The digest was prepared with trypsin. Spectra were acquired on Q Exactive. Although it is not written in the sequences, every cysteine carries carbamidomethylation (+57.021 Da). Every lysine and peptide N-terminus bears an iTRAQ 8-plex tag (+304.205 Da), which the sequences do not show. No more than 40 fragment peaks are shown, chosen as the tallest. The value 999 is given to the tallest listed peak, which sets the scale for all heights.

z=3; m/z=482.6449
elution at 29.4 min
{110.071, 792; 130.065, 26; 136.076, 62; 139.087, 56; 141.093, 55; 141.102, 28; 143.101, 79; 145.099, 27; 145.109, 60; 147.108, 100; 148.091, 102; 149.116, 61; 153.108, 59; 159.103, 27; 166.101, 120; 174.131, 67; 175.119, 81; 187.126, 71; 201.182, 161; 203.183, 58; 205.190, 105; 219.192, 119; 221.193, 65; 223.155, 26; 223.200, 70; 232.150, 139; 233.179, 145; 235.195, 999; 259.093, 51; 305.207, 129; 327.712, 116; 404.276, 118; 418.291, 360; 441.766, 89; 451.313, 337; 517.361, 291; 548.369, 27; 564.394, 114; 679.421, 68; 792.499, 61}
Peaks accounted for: 451.313 [y1], 564.394 [y2], 679.421 [y3], 792.499 [y4], 418.291 [b1], 517.361 [b2], 327.712 [b3²⁺], 441.766 [b5²⁺], 110.071 [Imm-H], 305.207 [intact tag]
Call: IVHLDLK
Match probability: 0.80
Alternatives: VLHLDLK (0.10); LVHLDLK (0.10)
Observed mass: 1444.913 Da